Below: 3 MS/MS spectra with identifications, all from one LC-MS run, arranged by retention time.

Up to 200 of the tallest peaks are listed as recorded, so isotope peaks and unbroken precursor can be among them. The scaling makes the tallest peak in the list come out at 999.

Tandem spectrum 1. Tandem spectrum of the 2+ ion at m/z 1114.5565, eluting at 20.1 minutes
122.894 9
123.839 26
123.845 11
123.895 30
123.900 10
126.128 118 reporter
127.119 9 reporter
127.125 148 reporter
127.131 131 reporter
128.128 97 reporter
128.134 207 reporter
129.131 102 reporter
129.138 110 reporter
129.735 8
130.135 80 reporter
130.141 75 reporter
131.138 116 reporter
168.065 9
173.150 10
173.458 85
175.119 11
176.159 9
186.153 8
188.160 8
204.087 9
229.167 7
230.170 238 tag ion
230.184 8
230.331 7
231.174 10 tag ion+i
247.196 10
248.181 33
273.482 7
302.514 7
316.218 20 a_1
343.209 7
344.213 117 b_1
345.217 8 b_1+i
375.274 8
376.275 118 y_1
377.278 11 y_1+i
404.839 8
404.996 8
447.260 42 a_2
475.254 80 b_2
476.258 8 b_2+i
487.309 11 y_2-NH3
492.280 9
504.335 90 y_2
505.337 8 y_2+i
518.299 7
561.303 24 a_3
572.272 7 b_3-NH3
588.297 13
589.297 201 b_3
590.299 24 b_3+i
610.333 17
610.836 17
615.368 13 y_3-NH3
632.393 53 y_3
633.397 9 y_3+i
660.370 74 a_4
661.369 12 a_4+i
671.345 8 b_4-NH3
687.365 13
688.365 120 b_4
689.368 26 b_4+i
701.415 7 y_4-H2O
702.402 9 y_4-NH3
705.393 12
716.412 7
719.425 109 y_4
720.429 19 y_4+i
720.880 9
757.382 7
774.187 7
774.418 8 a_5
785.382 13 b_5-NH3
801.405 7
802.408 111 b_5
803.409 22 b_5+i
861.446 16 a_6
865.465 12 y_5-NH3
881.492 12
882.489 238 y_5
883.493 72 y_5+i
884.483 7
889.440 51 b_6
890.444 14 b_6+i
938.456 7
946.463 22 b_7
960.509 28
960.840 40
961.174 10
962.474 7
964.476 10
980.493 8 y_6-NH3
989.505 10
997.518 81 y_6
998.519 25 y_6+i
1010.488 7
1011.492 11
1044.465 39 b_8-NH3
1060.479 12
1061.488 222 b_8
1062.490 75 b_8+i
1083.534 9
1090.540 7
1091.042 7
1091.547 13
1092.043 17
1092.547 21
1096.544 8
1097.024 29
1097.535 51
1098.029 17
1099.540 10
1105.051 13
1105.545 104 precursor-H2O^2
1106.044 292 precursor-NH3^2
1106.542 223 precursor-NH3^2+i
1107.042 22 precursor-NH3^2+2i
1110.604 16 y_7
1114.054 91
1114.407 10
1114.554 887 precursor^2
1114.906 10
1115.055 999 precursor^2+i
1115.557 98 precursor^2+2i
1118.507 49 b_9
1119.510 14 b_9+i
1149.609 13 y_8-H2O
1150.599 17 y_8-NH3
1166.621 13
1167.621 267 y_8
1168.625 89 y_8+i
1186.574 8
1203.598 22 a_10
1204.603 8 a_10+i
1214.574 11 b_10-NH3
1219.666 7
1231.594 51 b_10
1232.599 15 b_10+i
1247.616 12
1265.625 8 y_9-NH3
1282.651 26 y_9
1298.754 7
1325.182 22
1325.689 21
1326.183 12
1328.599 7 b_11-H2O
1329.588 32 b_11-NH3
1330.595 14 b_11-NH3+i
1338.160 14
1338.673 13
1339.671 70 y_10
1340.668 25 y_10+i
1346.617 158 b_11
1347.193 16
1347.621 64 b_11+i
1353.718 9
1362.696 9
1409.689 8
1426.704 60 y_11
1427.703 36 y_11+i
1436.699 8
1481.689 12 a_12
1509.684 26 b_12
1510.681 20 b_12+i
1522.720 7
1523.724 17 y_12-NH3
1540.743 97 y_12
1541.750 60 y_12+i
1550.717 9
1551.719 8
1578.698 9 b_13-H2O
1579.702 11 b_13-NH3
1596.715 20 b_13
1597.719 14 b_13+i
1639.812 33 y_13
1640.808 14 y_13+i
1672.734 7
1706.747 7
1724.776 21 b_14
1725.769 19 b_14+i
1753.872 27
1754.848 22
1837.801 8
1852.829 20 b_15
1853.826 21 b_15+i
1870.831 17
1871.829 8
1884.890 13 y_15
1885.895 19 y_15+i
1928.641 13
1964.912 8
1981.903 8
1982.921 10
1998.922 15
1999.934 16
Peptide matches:
#1 (+229.16)-NMNVNSGDGIDYSQQK(+229.16) | 99%
Mods: a TMT 6/10/11-plex tag on the N-terminus and a TMT 6/10/11-plex tag on K16; Theoretical neutral mass: 2227.0945 Da; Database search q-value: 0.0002

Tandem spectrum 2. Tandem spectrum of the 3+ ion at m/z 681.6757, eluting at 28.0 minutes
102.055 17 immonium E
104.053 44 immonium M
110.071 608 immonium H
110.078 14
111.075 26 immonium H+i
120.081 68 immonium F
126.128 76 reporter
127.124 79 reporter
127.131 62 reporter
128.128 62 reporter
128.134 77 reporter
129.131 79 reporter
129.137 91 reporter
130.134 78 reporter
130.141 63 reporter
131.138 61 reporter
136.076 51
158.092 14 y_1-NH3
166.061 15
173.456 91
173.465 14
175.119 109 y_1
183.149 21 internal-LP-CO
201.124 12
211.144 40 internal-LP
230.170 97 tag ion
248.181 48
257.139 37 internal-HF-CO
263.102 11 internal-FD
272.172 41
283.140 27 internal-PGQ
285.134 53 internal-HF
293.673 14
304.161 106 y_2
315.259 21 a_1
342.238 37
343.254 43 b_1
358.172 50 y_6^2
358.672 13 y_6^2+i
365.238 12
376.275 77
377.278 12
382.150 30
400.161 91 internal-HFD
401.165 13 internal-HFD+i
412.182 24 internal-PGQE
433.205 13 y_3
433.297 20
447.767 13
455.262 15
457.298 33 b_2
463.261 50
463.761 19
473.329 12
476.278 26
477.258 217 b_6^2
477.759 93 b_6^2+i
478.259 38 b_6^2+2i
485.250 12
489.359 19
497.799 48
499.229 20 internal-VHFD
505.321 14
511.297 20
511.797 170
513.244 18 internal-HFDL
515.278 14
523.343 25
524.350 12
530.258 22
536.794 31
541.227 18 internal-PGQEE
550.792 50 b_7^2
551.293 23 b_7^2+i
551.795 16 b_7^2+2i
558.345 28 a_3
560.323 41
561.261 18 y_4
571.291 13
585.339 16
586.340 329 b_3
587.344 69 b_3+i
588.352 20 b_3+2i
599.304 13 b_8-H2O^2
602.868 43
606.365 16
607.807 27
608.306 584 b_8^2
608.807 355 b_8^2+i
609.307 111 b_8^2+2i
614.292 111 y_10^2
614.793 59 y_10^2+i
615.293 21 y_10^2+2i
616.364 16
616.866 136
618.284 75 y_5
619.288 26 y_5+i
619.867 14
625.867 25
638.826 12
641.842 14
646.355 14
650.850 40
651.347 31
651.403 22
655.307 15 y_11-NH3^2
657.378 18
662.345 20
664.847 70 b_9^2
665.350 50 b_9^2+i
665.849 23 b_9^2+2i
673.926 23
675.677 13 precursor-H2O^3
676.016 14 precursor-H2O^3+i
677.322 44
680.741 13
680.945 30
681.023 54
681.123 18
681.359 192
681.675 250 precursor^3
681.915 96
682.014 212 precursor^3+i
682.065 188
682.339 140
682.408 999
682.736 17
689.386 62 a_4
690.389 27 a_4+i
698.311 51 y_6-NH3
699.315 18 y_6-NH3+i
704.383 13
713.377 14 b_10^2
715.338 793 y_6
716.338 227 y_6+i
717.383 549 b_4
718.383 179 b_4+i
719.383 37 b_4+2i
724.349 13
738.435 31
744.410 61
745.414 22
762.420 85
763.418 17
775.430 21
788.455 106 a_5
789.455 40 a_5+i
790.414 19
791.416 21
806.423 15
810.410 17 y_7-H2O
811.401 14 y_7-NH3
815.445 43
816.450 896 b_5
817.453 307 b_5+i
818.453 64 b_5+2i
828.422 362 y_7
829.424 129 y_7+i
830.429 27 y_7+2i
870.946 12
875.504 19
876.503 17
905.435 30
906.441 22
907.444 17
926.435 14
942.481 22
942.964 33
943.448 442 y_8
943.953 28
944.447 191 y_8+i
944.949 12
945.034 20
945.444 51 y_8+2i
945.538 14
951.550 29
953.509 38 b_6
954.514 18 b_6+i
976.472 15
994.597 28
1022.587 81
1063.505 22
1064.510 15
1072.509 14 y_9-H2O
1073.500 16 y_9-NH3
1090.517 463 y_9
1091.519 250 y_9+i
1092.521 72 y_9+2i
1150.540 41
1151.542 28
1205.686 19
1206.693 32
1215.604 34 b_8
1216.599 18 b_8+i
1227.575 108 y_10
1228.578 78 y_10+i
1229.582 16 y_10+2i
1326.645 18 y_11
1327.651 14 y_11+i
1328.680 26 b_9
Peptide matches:
#1 (+229.16)-INEMVHFDLPGQEER | 99%
Mods: a TMT 6/10/11-plex tag on the N-terminus; Theoretical neutral mass: 2042.0094 Da; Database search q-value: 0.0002

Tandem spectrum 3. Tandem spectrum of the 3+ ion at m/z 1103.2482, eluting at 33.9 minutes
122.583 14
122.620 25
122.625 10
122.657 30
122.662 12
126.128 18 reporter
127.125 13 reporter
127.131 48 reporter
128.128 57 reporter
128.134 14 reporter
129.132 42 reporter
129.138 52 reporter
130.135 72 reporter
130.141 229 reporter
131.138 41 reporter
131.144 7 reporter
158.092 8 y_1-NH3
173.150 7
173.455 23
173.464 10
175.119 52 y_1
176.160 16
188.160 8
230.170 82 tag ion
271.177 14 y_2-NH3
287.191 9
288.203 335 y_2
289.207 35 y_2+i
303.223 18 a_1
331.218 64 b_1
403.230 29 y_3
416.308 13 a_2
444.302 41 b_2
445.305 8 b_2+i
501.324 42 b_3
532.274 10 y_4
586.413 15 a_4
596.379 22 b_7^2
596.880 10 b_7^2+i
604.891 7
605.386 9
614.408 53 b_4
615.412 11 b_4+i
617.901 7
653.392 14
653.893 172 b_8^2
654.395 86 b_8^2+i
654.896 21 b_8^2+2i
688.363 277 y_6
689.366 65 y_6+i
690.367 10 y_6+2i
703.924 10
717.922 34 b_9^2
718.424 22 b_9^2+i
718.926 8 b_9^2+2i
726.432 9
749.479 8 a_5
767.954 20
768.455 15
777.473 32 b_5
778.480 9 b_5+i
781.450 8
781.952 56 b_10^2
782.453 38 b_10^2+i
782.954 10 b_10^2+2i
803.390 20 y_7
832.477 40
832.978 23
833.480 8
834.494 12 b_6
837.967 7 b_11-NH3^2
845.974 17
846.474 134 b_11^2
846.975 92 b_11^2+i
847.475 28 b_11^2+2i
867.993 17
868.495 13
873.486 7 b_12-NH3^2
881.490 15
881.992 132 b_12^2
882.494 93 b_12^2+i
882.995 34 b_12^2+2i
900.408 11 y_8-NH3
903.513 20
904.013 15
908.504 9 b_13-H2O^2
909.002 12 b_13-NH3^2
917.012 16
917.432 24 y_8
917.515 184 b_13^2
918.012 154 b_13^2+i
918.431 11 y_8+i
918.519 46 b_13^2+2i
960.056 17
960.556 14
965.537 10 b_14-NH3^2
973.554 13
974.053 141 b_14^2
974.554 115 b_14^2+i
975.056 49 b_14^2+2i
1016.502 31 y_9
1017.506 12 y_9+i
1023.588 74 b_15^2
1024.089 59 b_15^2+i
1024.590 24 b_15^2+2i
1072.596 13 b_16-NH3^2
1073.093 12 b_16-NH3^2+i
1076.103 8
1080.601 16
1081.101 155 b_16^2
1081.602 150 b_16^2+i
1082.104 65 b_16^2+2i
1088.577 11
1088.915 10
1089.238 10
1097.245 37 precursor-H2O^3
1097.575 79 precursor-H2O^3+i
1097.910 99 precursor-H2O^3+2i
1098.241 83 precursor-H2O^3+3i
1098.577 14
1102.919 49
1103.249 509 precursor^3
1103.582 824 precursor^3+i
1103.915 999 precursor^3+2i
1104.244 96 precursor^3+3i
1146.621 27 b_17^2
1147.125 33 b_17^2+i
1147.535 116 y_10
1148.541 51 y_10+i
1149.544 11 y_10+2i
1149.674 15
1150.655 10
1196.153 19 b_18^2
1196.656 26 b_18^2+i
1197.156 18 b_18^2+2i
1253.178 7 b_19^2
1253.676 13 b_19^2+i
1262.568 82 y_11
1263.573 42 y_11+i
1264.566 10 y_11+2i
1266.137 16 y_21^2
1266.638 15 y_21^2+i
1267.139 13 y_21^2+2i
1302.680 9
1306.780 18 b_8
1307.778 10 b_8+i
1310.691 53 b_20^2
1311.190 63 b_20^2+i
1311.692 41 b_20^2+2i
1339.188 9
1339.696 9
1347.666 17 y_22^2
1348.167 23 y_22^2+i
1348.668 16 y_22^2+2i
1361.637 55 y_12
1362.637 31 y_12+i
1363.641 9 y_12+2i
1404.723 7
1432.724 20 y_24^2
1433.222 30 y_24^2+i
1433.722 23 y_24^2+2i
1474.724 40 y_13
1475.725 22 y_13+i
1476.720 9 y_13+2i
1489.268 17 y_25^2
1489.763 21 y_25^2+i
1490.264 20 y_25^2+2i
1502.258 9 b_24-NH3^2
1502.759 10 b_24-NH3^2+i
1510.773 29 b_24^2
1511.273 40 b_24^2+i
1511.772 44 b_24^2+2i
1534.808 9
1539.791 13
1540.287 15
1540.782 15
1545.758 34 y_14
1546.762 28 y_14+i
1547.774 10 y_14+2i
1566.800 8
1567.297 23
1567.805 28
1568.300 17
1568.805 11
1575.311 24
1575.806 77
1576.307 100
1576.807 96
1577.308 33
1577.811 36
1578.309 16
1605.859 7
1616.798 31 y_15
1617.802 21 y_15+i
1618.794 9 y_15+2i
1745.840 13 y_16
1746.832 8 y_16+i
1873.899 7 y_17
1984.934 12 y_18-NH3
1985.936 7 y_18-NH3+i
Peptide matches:
#1 (+229.16)-TLGLYGK(+229.16)DQQEAALVDMVNDGVEDLR | 99%
Mods: a TMT 6/10/11-plex tag on the N-terminus and a TMT 6/10/11-plex tag on K7; Theoretical neutral mass: 3306.7172 Da; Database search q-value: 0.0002

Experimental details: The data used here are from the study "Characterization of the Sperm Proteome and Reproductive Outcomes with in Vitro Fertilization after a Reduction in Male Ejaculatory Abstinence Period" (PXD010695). Sample species: Homo sapiens. Conditions of this sample: material: sperm from semen; clinical group: normal. Enzyme used for proteolysis: trypsin. Setup: Orbitrap Fusion, HCD.